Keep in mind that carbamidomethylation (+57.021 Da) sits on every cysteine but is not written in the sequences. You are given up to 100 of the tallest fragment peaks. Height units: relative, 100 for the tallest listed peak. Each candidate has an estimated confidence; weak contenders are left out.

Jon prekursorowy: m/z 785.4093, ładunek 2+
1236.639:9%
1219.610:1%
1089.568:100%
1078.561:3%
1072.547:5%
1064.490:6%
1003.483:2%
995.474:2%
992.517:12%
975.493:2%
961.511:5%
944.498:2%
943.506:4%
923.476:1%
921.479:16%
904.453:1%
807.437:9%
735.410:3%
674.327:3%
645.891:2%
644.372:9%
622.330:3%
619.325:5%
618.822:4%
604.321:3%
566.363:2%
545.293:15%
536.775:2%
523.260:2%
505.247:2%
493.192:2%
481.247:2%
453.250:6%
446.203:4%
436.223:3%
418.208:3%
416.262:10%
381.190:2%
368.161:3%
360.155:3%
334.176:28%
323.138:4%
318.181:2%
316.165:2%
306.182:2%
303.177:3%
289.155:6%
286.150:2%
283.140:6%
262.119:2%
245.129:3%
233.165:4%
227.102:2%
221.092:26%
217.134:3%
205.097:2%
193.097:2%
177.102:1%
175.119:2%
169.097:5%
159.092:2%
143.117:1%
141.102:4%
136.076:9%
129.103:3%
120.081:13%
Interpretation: YGLFPANYVELRQ 99%
Elemental formula: C74H108N18O20
Precursor mass error: +3.4 ppm
Matched intensity: 75%
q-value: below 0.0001
Source protein: Src substrate cortactin (CTTN, Q14247)
Organism: Homo sapiens
Observed mass: 1568.804 Da
Peak assignments: 120.081: imm F, 136.076: imm Y, 141.102: internal-PA-CO, 169.097: internal-PA, 193.097: a2, 217.134: internal-FP-CO, 221.092: b2, 245.129: internal-FP, 283.140: internal-PAN, 286.150: y2-NH3, 303.177: y2, 306.182: a3, 316.165: b3-H2O, 318.181: internal-GLF, 334.176: b3, 416.262: y3, 446.203: internal-PANY, 453.250: a4, 481.247: b4, 536.775: y9-NH3²⁺, 618.822: y10²⁺, 619.325: y10²⁺+i, 644.372: y5, 807.437: y6, 904.453: y7-NH3, 921.479: y7, 975.493: y8-NH3, 992.517: y8, 1072.547: y9-NH3, 1089.568: y9, 1219.610: y10-NH3, 1236.639: y10

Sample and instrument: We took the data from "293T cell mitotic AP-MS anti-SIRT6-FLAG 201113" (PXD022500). The sample originates from Homo sapiens. Conditions of this sample: strain: HEK293T; material: cells; treatment: paclitaxel (mitotic arrest); time: mitosis; medium: DMEM with 10% fetal bovine serum; extract: anti-FLAG immunoprecipitation, in-gel digest. The protease used was trypsin. MS/MS on Q Exactive HF, fragmentation by HCD.